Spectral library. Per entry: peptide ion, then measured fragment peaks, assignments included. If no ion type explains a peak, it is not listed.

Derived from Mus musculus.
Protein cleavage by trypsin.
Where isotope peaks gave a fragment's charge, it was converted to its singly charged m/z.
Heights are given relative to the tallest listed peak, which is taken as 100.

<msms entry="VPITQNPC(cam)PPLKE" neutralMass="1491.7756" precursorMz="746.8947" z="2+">
<MZ>101.071 169.133 183.149 184.107 197.128 211.144 212.103 230.114 276.155 308.196 310.211 312.190 344.156 411.259 436.292 440.250 441.208 486.291 539.317 554.294 583.345 653.357 688.352 688.848 743.368 840.428 910.440 954.473 1065.505 1082.519 1183.576 1217.619 1296.659 1393.713</MZ>
<intensity>7 19 28 5 42 18 15 31 26 9 9 9 6 9 25 8 8 9 6 13 100 18 4 6 7 56 19 33 11 14 67 7 18 51</intensity>
<annotation>"imm. Q" "a(2)" "int. PI-CO" "int. NP-CO" "b(2)" "int. PI" "int. NP" "int. TQ" "y(2)" "int. PPL" "b(3)" "int. PIT" "int. TQN" "b(4)" "int. PPLK" "int. PITQ" "int. TQNP" "y(4)" "b(5)" "int. PITQN" "y(5)" "b(6)" "y(12)-H2O++" "y(12)-NH3++" "y(6)" "y(7)" "b(8)" "y(8)" "y(9)-NH3" "y(9)" "y(10)" "b(11)" "y(11)" "y(12)"</annotation>
</msms>
Est. probability: 99%